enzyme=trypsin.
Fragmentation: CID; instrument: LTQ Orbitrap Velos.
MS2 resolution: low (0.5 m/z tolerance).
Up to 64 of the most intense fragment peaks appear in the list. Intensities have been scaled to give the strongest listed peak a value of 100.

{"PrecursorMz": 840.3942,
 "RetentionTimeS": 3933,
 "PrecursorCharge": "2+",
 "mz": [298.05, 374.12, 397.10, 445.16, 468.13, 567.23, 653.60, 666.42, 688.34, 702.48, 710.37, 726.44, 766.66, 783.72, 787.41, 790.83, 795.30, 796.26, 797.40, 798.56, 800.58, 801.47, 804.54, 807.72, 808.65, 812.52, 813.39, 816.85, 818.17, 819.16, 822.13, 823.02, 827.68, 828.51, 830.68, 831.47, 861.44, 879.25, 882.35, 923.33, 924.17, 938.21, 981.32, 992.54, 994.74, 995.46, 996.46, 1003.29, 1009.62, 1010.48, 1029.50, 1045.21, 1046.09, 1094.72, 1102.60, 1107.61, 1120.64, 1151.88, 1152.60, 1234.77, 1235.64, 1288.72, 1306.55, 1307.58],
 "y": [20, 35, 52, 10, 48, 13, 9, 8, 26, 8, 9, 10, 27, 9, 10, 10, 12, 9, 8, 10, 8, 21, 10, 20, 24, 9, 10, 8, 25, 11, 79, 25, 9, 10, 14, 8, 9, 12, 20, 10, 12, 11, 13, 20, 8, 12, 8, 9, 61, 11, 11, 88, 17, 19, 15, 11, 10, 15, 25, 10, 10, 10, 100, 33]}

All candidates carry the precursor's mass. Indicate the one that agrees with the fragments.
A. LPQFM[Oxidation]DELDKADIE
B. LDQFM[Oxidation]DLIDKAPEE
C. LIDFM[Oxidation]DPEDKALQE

It is B, LDQFM[Oxidation]DLIDKAPEE. Series b and y, matched ions: 3 for A, 15 for B and 3 for C.

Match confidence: confident, 99%
Peak assignments:
mz,ion
374.12,y3
445.16,y4
688.34,y6
726.44,y12^2
801.47,y7
861.44,b7-18
879.25,b7
992.54,b8
1029.50,y9
1107.61,b9
1235.64,b10
1288.72,b11-18
1306.55,b11
1307.58,b11 13C